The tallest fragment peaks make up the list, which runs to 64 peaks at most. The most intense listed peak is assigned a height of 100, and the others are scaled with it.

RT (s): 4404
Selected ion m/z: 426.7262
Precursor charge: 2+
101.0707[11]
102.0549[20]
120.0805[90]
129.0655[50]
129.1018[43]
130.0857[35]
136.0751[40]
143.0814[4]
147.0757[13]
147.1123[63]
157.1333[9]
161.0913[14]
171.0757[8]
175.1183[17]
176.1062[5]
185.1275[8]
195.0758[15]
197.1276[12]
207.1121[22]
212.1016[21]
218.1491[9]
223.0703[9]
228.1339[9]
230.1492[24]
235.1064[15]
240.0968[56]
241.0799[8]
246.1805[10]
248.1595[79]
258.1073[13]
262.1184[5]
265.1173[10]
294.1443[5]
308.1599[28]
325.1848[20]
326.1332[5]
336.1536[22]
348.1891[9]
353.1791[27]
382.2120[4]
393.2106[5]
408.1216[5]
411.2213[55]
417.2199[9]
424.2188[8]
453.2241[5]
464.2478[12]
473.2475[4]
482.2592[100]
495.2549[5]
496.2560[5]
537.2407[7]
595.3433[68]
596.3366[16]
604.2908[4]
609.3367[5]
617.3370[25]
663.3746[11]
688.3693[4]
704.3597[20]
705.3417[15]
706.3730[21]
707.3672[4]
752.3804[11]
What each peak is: immonium Q = 101.0707, a1 = 102.0549, y1-18 = 129.1018, y1-17 = 130.0857, immonium Y = 136.0751, y1 = 147.1123, internal-IA-28 = 157.1333, internal-IA = 185.1275, internal-AY-28 = 207.1121, y2-18 = 230.1492, internal-AY = 235.1064, b2-18 = 240.0968, b2-17 = 241.0799, y2 = 248.1595, b2 = 258.1073, internal-YT = 265.1173, internal-AYT = 336.1536, internal-IAY = 348.1891, b3-18 = 353.1791, y3-18 = 393.2106, y3 = 411.2213, b4-18 = 424.2188, y4-18 = 464.2478, y4 = 482.2592, y5 = 595.3433, y6-17 = 706.3730
Best candidate: EQIAYTK - almost certain
PTMs: none
Elemental formula: C38H61N9O13
Theoretical neutral mass: 851.4389 Da
Error: -1.2 ppm
Bond coverage: 5 of 6
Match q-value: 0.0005
Source protein: Enoyl-[acyl-carrier-protein] reductase [NADH] 1 (fabV, Q9KRA3)
Taxon: Vibrio cholerae
Order taken from the database: E1-Q2

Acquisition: Sample source (organism): Vibrio cholerae O1 biovar El Tor str. N16961. Sample conditions: material: cell lysate immunoprecipitate; genotype: wild type with SPA-tagged vcdP over-expression plasmid; treatment: anti-FLAG pull-down; medium: LB; time: mid-log phase. Enzyme: trypsin. Instrument: Q Exactive Plus; fragmentation: HCD.